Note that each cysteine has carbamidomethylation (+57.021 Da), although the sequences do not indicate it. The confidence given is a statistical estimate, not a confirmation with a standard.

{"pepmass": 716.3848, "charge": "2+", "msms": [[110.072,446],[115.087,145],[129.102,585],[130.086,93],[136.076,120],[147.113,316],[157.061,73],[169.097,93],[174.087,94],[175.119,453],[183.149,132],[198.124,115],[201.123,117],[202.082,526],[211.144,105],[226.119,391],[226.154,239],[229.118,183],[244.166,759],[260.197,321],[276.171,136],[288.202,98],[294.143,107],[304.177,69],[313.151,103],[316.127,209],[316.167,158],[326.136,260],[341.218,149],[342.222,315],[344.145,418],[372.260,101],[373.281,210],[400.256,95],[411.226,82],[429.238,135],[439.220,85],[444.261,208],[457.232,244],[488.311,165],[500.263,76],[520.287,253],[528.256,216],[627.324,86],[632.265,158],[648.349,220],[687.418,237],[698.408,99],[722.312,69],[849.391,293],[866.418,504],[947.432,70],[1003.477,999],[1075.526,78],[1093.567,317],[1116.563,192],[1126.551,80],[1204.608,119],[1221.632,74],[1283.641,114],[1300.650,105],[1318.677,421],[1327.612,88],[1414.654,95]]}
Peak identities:
147.113  y1 +K
244.166  y2 +P
372.260  y3 +K
687.418  y6 +PAF
1093.567  y9 +SEW(kyn)
1221.632  y10 +Q
1318.677  y11 +P
211.144  b2 +IP
129.102  y1-H2O
130.086  y1-NH3
226.154  y2-H2O
1204.608  y10-NH3
183.149  a2
313.151  int PQS
316.167  int PAF
444.261  int PAFK
632.265  int PQSEW(kyn)
Potential peptides:
1) IPQSEW(kyn)PAFKPK (85%)
Mods: oxidation to kynurenine on W6 | Molecular formula: C68H102N16O18 | Calculated monoisotopic mass: 1430.7558 Da | Backbone bonds with an ion: 7 of 11 | Measured neutral mass: 1430.755 Da | Residues the ladder does not order: S4-W6, P7-F9

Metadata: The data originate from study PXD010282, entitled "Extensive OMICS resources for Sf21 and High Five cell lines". Species in the dataset: Spodoptera frugiperda and Trichoplusia ni. Experimental condition: strain: Sf21; material: cells; extract: tryptic peptides, high pH reversed-phase prefractionated; method: MaxQuant Andromeda peak list, HCD FTMS. The proteins underwent trypsin digestion. Fragments with a clear isotope pattern were recalculated as singly charged ions.